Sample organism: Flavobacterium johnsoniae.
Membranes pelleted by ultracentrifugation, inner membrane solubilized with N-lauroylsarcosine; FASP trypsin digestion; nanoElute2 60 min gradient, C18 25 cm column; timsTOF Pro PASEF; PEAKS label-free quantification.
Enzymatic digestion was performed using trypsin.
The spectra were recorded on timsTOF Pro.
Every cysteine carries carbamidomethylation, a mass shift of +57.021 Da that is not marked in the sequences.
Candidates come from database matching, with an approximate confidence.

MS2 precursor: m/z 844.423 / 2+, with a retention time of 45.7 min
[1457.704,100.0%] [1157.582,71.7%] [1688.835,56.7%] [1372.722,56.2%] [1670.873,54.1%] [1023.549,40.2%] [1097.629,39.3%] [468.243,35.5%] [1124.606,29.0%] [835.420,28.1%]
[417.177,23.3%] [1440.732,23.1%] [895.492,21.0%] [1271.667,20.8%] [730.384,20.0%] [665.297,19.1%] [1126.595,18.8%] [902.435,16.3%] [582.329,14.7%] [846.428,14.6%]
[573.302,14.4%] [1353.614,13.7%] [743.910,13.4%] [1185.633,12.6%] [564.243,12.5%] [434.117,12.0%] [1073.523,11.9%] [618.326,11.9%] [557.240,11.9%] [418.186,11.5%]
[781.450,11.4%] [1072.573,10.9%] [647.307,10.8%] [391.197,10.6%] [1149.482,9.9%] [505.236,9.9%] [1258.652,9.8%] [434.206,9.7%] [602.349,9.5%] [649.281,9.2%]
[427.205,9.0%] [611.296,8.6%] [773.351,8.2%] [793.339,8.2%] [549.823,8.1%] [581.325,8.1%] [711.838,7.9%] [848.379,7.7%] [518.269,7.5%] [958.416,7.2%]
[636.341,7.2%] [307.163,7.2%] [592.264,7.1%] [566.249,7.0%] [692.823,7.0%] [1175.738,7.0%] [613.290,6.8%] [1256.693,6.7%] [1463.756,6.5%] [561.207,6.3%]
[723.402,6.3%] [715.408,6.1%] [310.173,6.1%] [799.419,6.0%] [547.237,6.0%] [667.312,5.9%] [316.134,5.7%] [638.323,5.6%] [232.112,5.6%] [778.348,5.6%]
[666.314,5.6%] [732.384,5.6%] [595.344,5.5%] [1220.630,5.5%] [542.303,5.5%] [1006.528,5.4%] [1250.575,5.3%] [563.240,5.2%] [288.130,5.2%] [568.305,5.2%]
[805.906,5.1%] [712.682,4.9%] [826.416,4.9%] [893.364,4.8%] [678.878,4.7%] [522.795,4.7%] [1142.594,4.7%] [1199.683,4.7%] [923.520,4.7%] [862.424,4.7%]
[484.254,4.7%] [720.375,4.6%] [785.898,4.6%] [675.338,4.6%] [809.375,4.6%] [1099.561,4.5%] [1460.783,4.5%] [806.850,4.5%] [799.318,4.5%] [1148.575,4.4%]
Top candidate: TEWFTQNSILSAYK [near certain]
Mods: none; Elemental formula: C78H114N18O24; Calculated monoisotopic mass: 1686.8253 Da; Matched intensity: 24%; Bonds covered: 8 of 13; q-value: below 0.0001; Neutral mass: 1686.831 Da; Residues whose order the peaks leave open: T1-W3, S8-I9, S11-A12, Y13-K14
Peak assignments:
1023.55,y9
468.24,y4
1124.61,y10
835.42,parent-H2O²⁺
417.18,b3
1440.73,y12-NH3
895.49,y8
1271.67,y11
665.30,b5
564.24,b4
781.45,y7
793.34,b6
581.33,y5
636.34,y11²⁺
310.17,y2
1006.53,y9-NH3
720.38,y12-H2O²⁺